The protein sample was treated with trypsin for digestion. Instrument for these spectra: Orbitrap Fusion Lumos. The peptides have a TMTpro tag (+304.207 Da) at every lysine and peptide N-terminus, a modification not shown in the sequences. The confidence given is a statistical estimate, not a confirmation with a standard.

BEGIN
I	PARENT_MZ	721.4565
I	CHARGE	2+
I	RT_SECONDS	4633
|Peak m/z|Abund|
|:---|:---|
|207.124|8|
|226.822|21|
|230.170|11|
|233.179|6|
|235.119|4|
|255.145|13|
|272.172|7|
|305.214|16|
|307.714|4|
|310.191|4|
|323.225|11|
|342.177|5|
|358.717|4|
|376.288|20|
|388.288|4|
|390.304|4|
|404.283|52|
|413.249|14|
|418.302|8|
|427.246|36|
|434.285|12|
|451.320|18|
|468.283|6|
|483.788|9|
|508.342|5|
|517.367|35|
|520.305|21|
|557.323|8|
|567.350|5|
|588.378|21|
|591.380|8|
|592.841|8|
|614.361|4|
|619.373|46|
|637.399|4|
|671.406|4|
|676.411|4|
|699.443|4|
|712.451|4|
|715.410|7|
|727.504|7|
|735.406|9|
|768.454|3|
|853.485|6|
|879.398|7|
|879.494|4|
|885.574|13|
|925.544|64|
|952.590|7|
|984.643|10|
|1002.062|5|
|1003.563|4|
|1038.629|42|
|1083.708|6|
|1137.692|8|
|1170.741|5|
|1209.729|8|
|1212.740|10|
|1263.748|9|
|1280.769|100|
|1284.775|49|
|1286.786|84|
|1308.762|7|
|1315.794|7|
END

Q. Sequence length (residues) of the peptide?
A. It contains 11 residues.

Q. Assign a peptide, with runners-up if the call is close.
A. VLPLTGVVSPR
Confidence in the match: very high, 99%
Not ruled out: none in contention

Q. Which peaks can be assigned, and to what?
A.
255.145,y2-NH3
272.172,y2
305.214,whole tag
342.177,y3-NH3
376.288,a1
404.283,b1
468.283,int. PLTGV
517.367,b2
567.350,int. PLTGVV
614.361,y6
712.451,prec-H2O^2
715.410,y7
727.504,b4
885.574,b6
925.544,y9
984.643,b7
1038.629,y10
1083.708,b8
1170.741,b9

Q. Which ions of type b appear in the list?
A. b1, b2, b4, b6, b7, b8 and b9.

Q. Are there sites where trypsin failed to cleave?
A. The peptide contains none.